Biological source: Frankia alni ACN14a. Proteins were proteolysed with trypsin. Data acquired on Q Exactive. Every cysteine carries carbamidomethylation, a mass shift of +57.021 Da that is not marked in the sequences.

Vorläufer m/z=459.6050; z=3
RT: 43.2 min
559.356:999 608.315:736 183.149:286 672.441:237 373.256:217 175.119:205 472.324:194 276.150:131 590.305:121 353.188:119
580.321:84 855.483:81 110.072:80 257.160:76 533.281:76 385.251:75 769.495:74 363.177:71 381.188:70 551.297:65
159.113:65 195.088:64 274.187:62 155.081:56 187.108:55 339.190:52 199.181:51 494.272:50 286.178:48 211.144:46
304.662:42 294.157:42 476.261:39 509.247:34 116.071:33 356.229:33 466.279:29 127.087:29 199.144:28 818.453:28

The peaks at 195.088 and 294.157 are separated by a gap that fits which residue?
The observed gap, 99.069, agrees with the residue mass of valine (V), 99.068.

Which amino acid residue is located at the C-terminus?
Arginine [R].

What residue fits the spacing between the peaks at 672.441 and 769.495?
Peak-to-peak difference 97.054; matches proline (P), residue mass 97.053.

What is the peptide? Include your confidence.
HGVSLGGPISVVVR (confidence 99%)

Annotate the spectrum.
* 110.072 = imm H
* 127.087 = int. GP-CO
* 155.081 = int. GP
* 159.113 = int. VS-CO
* 175.119 = y1
* 183.149 = int. PI-CO
* 187.108 = int. VS
* 195.088 = b2
* 199.144 = int. VV
* 211.144 = int. PI
* 257.160 = y2-NH3
* 274.187 = y2
* 276.150 = b6^2+
* 286.178 = int. SVV
* 294.157 = b3
* 304.662 = b7^2+
* 353.188 = b8^2+
* 356.229 = y3-NH3
* 363.177 = b4-H2O
* 373.256 = y3
* 381.188 = b4
* 385.251 = y7^2+
* 466.279 = a5
* 472.324 = y4
* 476.261 = b5-H2O
* 494.272 = b5
* 533.281 = b6-H2O
* 551.297 = b6
* 559.356 = y5
* 580.321 = a7
* 590.305 = b7-H2O
* 608.315 = b7
* 672.441 = y6
* 769.495 = y7
* 818.453 = b9

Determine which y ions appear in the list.
y1, y2, y3, y4, y5, y6 and y7.

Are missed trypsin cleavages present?
No.

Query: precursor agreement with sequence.
Error -0.3 ppm vs. calculated m/z 459.6051.

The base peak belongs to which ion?
m/z 559.356, ion y5, the last 5 residues (SVVVR), charge 1+.